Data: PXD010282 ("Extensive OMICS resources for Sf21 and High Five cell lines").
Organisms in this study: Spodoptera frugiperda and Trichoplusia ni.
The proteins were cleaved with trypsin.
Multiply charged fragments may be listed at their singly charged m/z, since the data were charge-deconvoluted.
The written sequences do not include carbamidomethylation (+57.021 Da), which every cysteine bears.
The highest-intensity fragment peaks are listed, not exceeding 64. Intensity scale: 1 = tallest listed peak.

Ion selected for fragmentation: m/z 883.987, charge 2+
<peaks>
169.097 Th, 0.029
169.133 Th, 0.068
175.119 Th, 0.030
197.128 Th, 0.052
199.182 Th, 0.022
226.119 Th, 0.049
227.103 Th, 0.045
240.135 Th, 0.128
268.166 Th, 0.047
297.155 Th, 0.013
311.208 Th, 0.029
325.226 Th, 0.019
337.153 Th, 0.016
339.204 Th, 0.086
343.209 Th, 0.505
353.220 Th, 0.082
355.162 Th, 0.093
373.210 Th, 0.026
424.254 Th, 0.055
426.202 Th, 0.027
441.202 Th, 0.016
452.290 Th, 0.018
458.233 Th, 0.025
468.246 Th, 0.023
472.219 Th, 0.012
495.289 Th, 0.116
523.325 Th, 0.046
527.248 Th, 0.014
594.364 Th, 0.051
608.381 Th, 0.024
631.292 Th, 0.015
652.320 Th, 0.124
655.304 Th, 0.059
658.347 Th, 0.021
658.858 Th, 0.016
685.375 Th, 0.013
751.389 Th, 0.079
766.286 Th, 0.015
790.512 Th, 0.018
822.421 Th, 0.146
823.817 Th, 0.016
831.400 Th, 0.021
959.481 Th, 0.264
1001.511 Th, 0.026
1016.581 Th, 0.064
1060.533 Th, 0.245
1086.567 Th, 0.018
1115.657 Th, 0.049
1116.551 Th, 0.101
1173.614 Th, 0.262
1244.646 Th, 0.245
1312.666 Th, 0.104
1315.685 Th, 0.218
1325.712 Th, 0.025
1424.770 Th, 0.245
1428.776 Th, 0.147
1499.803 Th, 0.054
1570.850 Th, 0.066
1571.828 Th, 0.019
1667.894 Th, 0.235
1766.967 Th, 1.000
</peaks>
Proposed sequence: VPAALAALTHAVGHDPAR 0.99
Modifications: none
Molecular formula: C78H127N25O22
Calculated monoisotopic mass: 1765.9588 Da
Share of listed intensity explained: 83%
Bond coverage: 15 of 17
Protein match: Hypoxia up-regulated protein 1 (LOC113508064, A0A7E5X2D5)
Position in protein: 380-397
Species: Trichoplusia ni
Peak labels:
<peaks>
169.097 Th, 0.029 "internal PA"
169.133 Th, 0.068 "a2"
175.119 Th, 0.030 "y1"
197.128 Th, 0.052 "b2"
199.182 Th, 0.022 "?"
226.119 Th, 0.049 "?"
227.103 Th, 0.045 "?"
240.135 Th, 0.128 "internal PAA"
268.166 Th, 0.047 "b3"
297.155 Th, 0.013 "?"
311.208 Th, 0.029 "a4"
325.226 Th, 0.019 "?"
337.153 Th, 0.016 "?"
339.204 Th, 0.086 "b4"
343.209 Th, 0.505 "y3"
353.220 Th, 0.082 "internal PAAL"
355.162 Th, 0.093 "?"
373.210 Th, 0.026 "?"
424.254 Th, 0.055 "internal PAALA"
426.202 Th, 0.027 "?"
441.202 Th, 0.016 "y4-NH3"
452.290 Th, 0.018 "b5"
458.233 Th, 0.025 "y4"
468.246 Th, 0.023 "?"
472.219 Th, 0.012 "?"
495.289 Th, 0.116 "?"
523.325 Th, 0.046 "b6"
527.248 Th, 0.014 "?"
594.364 Th, 0.051 "b7"
608.381 Th, 0.024 "?"
631.292 Th, 0.015 "?"
652.320 Th, 0.124 "y6"
655.304 Th, 0.059 "?"
658.347 Th, 0.021 "y13^2+"
658.858 Th, 0.016 "?"
685.375 Th, 0.013 "?"
751.389 Th, 0.079 "y7"
766.286 Th, 0.015 "?"
790.512 Th, 0.018 "?"
822.421 Th, 0.146 "y8"
823.817 Th, 0.016 "?"
831.400 Th, 0.021 "?"
959.481 Th, 0.264 "y9"
1001.511 Th, 0.026 "?"
1016.581 Th, 0.064 "b11"
1060.533 Th, 0.245 "y10"
1086.567 Th, 0.018 "?"
1115.657 Th, 0.049 "b12"
1116.551 Th, 0.101 "?"
1173.614 Th, 0.262 "y11"
1244.646 Th, 0.245 "y12"
1312.666 Th, 0.104 "?"
1315.685 Th, 0.218 "y13"
1325.712 Th, 0.025 "?"
1424.770 Th, 0.245 "b15"
1428.776 Th, 0.147 "y14"
1499.803 Th, 0.054 "y15"
1570.850 Th, 0.066 "y16"
1571.828 Th, 0.019 "?"
1667.894 Th, 0.235 "y17"
1766.967 Th, 1.000 "parent"
</peaks>